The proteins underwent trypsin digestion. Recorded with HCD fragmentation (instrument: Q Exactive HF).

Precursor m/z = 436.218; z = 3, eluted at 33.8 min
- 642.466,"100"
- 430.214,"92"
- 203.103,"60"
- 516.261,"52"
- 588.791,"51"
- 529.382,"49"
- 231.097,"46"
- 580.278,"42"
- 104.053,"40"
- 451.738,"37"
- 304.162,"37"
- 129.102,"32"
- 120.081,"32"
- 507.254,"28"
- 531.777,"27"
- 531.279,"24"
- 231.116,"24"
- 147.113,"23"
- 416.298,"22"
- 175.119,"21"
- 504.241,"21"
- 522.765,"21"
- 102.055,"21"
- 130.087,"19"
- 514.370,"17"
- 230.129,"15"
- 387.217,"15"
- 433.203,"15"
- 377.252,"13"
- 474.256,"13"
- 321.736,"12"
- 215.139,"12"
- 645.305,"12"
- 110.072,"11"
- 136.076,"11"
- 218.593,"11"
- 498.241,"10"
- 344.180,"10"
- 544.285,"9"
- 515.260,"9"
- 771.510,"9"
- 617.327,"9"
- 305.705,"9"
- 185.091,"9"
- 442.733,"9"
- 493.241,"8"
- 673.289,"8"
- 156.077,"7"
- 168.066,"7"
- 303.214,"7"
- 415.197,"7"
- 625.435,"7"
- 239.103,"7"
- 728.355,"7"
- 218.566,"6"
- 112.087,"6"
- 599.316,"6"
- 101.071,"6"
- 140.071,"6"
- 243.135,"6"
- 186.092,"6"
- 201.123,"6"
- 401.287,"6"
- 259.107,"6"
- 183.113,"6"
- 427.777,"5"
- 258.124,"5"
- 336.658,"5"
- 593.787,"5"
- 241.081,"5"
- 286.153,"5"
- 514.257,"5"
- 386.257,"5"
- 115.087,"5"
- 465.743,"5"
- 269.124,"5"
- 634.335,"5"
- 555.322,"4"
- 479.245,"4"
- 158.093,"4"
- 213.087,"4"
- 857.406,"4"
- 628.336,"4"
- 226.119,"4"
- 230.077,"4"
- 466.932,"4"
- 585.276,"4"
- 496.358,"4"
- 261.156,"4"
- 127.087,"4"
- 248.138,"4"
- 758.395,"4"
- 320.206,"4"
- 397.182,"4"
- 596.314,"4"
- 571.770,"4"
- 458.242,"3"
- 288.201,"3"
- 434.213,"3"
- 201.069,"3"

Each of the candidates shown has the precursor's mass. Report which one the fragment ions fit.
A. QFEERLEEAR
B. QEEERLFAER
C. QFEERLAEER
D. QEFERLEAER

C (QFEERLAEER). A count of matched b and y ions gives 6 for A, 2 for B, 8 for C and 6 for D.

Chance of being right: 99%
Ion assignments: [(101.07, "a1+"), (102.06, "immonium E"), (112.09, "immonium R-NH3"), (120.08, "immonium F"), (158.09, "y1-NH3+"), (175.12, "y1+"), (248.14, "a2+"), (258.12, "b2-H2O+"), (259.11, "b2-NH3+"), (286.15, "y2-H2O+"), (304.16, "y2+"), (336.66, "b5-H2O++"), (387.22, "y6++"), (415.20, "y3-H2O+"), (430.21, "precursor-H2O+++"), (433.20, "y3+"), (442.73, "y7-H2O++"), (451.74, "y7++"), (493.24, "b8-H2O++"), (504.24, "y4+"), (507.25, "y8-H2O++"), (516.26, "y8++"), (599.32, "y5-H2O+"), (617.33, "y5+"), (673.29, "b5-NH3+")]